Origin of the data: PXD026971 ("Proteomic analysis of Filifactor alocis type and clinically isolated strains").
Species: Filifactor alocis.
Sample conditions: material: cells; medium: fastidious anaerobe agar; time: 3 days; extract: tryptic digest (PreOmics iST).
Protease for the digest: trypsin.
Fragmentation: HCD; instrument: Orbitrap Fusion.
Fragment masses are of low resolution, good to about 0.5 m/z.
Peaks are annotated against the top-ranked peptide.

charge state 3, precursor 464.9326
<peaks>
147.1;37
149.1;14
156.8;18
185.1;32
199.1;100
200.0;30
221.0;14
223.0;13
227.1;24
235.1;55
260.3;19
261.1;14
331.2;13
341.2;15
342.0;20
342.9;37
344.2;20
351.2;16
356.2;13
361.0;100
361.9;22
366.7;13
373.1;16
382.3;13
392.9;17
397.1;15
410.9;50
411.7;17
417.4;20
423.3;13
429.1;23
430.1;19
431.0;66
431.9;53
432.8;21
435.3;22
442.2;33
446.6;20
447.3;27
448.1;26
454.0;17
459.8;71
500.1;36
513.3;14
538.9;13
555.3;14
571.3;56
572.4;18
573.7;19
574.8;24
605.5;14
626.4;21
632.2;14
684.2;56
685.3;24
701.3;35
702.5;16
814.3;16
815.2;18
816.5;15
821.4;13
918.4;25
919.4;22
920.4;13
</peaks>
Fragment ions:
y4: 500.1
y5: 571.3
y6: 684.2
y6²⁺: 342.9
y7: 821.4
y8: 918.4
y8²⁺: 459.8
b2: 227.1
b3-H2O: 356.2
a2: 199.1
b8²⁺ or a4: 447.3
y6 13C: 685.3
Plausible peptides:
  IIFTPHLAPMPR, 99%
Chemical formula: C66H105N17O14S
Calculated monoisotopic mass: 1391.7748 Da
Precursor mass error: +0.9 ppm
Intensity explained: 28%
Cleavages seen: 6 of 11